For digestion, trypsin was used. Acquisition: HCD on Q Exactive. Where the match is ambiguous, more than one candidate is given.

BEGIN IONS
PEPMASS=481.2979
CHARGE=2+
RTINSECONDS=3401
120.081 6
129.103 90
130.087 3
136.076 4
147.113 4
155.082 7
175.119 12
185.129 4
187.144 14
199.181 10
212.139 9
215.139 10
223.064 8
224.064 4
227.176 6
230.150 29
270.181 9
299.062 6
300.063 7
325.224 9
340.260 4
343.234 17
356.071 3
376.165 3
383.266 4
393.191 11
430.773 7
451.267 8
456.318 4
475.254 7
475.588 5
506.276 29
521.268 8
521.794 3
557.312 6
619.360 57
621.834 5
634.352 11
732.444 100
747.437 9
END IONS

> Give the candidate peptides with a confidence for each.
1) TKLLLMSR [99%]

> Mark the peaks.
y1 (175.119); y3 (393.191); y4 (506.276); y5 (619.360); y6 (732.444); y7²⁺ (430.773); b2 (230.150); b3 (343.234); b4 (456.318); y3-NH3 (376.165); b2-H2O (212.139); b3-H2O (325.224); internal LL-CO (199.181); internal LL (227.176); internal LLL (340.260)

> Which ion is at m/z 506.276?
The peak at m/z 506.276 belongs to y4, i.e. the last 4 residues (LMSR), charge 1+.